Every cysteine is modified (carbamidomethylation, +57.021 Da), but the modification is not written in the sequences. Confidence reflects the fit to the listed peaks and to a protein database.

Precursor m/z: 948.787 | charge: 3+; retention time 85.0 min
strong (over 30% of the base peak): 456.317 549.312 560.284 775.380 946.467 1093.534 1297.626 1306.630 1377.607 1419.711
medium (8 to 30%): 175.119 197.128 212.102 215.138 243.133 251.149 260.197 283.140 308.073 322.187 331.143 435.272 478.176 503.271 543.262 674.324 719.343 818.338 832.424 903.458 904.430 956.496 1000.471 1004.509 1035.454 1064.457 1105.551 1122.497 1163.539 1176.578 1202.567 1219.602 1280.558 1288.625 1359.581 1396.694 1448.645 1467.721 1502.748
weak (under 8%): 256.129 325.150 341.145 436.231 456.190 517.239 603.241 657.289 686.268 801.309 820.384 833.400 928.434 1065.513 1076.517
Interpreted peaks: {"y5": 560.284, "y6 +N": 674.324, "y7 +T": 775.380, "y9 +ME": 1035.454, "y10 +S": 1122.497, "y12 +GT": 1280.558, "y13 +P": 1377.607, "y14 +A": 1448.645, "b2 +LH": 251.149, "b3 +A": 322.187, "b4 +I": 435.272, "b5 +N": 549.312, "b9": 946.467, "b10 +F": 1093.534, "b12 +FG": 1297.626, "b13 +V": 1396.694, "b14 +A": 1467.721, "y5-NH3": 543.262, "y6-NH3": 657.289, "y13-H2O": 1359.581, "b10-NH3": 1076.517, "internal-NP": 212.102, "internal-PGT": 256.129, "internal-PNA": 283.140, "internal-NPE": 341.145, "internal-HAIN": 436.231, "internal-PGTSME": 603.241}
Assignment: LHAINPENGFFGVAPGTSMETNPNAMK
Probability: 0.98
Modified residues: none | Molecular formula: C124H190N34O39S2 | Calculated mass: 2843.3371 Da | Share of listed intensity explained: 51% | Measured neutral mass: 2843.339 Da

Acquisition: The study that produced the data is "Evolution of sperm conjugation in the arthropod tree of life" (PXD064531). Recorded for this sample: organism: Cuerna striata; material: spermatostyles (pooled from several males); extract: SDS-PAGE gel slice, in-gel tryptic digest; fraction: gel slice 3. Proteins were proteolysed with trypsin. Tandem mass spectra were obtained on Orbitrap Fusion Lumos.